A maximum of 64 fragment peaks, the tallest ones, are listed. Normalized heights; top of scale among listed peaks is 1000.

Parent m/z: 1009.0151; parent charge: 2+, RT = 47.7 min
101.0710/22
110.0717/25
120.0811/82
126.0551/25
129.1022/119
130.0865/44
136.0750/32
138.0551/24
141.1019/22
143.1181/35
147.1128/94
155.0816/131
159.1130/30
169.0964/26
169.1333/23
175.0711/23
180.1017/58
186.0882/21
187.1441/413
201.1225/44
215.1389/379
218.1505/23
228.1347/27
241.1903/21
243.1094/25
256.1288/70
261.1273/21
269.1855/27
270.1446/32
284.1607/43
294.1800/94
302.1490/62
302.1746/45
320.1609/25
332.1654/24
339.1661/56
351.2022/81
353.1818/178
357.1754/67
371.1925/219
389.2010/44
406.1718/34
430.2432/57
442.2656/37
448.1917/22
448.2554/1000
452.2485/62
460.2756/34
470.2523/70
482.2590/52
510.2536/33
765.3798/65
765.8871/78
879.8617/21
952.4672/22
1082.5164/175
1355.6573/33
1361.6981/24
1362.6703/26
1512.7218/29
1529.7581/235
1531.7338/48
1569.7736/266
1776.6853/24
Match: TISSVPAGSSLTLAFDPGFK and a sodium ion in place of a proton (+21.982 Da), position not fixed by the fragments
Posterior probability: 40%
Lower-ranked matches: anything else (confidence 60%)
Observed mass: 2016.016 Da
Matched peaks:
mz,ion
448.2554,y4
187.1441,a2
215.1389,b2
1569.7736,b16
1529.7581,y15
371.1925,b4-H2O
155.0816,PG internal
129.1022,y1-H2O
147.1128,y1
294.1800,y2
120.0811,imm. F
351.2022,y3
765.8871,y15++ 13C
765.3798,y15++
302.1490,PGF internal
430.2432,y4-H2O
201.1225,IS internal
389.2010,b4
130.0865,y1-NH3
284.1607,b3-H2O
1512.7218,y15-NH3
169.0964,PA internal
175.0711,SS internal
141.1019,PA-CO internal

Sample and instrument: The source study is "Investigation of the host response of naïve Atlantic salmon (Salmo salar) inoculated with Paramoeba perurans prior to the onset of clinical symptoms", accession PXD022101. Sample source (organism): Salmo salar. Conditions of this sample: material: blood serum. Digested with trypsin. Mass spectrometer Q Exactive, fragmentation HCD.